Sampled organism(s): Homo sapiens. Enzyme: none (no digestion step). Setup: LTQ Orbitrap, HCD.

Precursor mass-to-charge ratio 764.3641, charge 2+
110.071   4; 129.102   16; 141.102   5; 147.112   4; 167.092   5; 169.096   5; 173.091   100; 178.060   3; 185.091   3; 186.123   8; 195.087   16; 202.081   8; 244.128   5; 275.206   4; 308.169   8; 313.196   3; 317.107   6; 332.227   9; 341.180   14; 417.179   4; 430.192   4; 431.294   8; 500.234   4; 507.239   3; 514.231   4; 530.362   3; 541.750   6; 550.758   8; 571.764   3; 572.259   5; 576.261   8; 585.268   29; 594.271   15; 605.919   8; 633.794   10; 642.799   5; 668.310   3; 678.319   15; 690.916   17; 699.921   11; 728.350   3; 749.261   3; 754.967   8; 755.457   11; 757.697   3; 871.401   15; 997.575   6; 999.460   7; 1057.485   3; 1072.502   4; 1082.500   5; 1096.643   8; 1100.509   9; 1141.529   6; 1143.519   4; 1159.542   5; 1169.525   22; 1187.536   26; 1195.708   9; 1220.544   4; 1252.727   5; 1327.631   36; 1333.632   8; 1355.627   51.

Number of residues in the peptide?
Length: 14 residues.

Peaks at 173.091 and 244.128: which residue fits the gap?
It works out to 71.037, which fits alanine (A) (residue mass 71.037).

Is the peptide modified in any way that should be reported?
None.

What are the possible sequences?
- GHLYREDQTSPAPG [secure, 99%]

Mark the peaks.
173.091 (y(2)) | 1355.627 (b(12)) | 1327.631 (a(12)) | 585.268 (b(10)-H2O++) | 1187.536 (b(10)) | 1169.525 (b(10)-H2O) | 195.087 (b(2)) | 594.271 (b(10)++) | 871.401 (b(7)) | 678.319 (b(12)++) | 341.180 (y(4)) | 633.794 (b(11)-H2O++) | 1100.509 (b(9)) | 308.169 (b(3)) | 550.758 (b(9)++) | 1333.632 (y(12)) | 999.460 (b(8)) | 541.750 (b(9)-H2O++) | 244.128 (y(3)) | 167.092 (a(2)) | 141.102 (int. PA-CO) | 642.799 (b(11)++) | 169.096 (int. PA) | 1082.500 (b(9)-H2O) | 1159.542 (a(10)) | 1220.544 (y(11)) | 500.234 (b(8)++) | 110.071 (immonium H) | 1057.485 (y(10)) | 185.091 (int. SP)

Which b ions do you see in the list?
b2, b3, b7, b8, b9, b10, b11 and b12.

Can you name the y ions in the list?
y2, y3, y4, y10, y11 and y12.

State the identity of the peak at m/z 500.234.
It is b(8)++ at m/z 500.234: the first 8 residues (GHLYREDQ), charge 2+.

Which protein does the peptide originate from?
Phosphoinositide-3-kinase-interacting protein 1 (PIK3IP1, Q96FE7), residues 30 to 43.